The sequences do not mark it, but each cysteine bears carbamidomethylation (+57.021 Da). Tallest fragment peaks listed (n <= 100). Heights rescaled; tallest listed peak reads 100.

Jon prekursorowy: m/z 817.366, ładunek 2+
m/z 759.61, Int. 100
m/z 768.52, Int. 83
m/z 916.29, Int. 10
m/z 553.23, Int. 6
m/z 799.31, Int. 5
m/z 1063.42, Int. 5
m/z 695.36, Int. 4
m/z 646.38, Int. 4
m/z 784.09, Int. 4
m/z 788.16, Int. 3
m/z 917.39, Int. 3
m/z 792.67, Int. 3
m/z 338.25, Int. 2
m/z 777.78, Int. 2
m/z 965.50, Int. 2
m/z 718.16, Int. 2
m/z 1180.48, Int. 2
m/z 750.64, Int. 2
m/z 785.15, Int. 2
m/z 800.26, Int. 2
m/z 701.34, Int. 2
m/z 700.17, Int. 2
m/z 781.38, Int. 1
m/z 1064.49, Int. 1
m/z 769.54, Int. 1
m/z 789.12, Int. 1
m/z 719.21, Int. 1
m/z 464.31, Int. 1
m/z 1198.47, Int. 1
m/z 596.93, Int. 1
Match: EDVNIFPEKGS[Phospho]YR
Chance of being right: 0.99
Next best: none
Mods: phosphorylation on S11 | Chemical formula: C69H105N18O26P | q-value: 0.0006 | Measured neutral mass: 1632.717 Da
Fragment matches: precursor-H3PO4²⁺ (768.52) | y7 (916.29) | b5-H2O (553.23) | y8 (1063.42) | y11²⁺ (695.36) | y7+i (917.39) | y2 (338.25) | y8-H3PO4 (965.50) | b6 (718.16) | y8+i (1064.49) | b6+i (719.21) | y4-H3PO4 (464.31) | b11-H3PO4 (1198.47)

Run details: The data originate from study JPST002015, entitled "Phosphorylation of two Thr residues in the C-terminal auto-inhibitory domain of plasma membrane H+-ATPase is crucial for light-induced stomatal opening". Species of origin: Arabidopsis thaliana. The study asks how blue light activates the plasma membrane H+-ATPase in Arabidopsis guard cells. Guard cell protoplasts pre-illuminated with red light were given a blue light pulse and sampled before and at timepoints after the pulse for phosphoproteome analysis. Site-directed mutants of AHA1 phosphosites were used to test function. Recorded for this sample: material: guard cell protoplasts; extract: phosphopeptides (HAMMOC enrichment). The digesting enzyme was trypsin. MS used: LTQ Orbitrap. Expect fragment mass errors of up to 0.5 m/z.